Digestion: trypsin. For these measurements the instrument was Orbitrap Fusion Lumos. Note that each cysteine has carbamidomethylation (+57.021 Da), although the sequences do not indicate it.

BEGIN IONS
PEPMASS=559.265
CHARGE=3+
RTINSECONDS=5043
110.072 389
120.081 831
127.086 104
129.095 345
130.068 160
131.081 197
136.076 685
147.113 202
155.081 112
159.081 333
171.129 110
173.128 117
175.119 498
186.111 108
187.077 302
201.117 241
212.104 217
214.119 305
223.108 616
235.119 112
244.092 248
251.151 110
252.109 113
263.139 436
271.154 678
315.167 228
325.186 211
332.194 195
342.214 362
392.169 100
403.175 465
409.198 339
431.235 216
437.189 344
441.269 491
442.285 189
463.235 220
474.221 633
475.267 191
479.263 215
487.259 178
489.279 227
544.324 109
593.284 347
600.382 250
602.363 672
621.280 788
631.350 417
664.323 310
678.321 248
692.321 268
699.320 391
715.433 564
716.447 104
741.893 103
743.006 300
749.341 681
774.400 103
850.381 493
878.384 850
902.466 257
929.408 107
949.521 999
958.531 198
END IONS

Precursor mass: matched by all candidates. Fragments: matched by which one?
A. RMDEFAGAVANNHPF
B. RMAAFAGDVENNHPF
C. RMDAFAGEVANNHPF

Option C, RMDAFAGEVANNHPF.

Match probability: 0.90
Identified fragments: 110.072 (imm. H), 120.081 (imm. F), 263.139 (y2), 403.175 (b3), 437.189 (ANNH internal), 593.284 (a5), 621.280 (b5), 664.323 (a6), 692.321 (b6), 699.320 (y6), 749.341 (b7), 878.384 (b8)